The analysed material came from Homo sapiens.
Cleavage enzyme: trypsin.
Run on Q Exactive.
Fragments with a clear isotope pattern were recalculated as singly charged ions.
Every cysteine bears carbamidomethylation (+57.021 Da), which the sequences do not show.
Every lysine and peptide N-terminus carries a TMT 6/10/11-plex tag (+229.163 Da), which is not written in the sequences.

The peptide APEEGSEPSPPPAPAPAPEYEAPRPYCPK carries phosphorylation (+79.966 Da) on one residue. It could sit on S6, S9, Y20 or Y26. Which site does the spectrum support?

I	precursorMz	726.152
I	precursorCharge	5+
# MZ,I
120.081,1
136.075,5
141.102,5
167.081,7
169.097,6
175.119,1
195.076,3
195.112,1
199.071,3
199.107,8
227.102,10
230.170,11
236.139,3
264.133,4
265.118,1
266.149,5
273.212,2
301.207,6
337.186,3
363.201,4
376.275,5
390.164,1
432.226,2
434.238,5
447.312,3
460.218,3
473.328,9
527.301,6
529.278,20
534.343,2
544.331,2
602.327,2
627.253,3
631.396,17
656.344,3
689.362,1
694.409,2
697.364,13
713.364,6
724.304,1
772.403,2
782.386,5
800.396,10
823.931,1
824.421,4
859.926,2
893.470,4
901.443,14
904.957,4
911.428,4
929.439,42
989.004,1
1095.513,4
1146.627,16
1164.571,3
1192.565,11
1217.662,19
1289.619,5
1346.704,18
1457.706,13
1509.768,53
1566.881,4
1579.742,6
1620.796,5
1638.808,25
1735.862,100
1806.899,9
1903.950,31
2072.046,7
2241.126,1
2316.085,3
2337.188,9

Result: site S9, APEEGSEPS[Phospho]PPPAPAPAPEYEAPRPYCPK. When tested against b6 at 800.396 and b7 at 929.439, the placement at S9 holds and the placement at S6 does not. Ion evidence (y10 at 1509.768, y12 at 1735.862 and y14 at 1903.950) fits S9, not Y20. y10 at 1509.768, y12 at 1735.862 and y14 at 1903.950 will fit S9 but will not fit Y26.

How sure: firm
Fragment annotation: 376.28 y1 +K, 473.33 y2 +P, 893.47 y5 +PYC, 1146.63 y7 +PR, 1217.66 y8 +A, 1346.70 y9 +E, 1509.77 y10 +Y, 1638.81 y11 +E, 1735.86 y12 +P, 1806.90 y13 +A, 1903.95 y14 +P, 2072.05 y16 +PA, 2337.19 y19 +PPA, 301.21 b1 +A, 527.30 b3 +PE, 656.34 b4 +E, 713.36 b5 +G, 800.40 b6 +S, 929.44 b7 +E, 1620.80 y11-H2O, 859.93 y12-NH3++, 782.39 b6-H2O, 911.43 b7-H2O, 1095.51 b9-H3PO4, 1192.57 b10-H3PO4, 1289.62 b11-H3PO4, 273.21 a1, 772.40 a6, 901.44 a7, 141.10 internal-PA-CO, 169.10 internal-PA, 195.11 internal-PP, 199.11 internal-PE-CO, 227.10 internal-PE, 266.15 internal-PPA, 337.19 internal-PAPA, 363.20 internal-PPPA, 390.16 internal-PEY, 434.24 internal-PPAPA, 627.25 internal-PS[Phospho]PPPA, 136.08 imm Y, 230.17 whole tag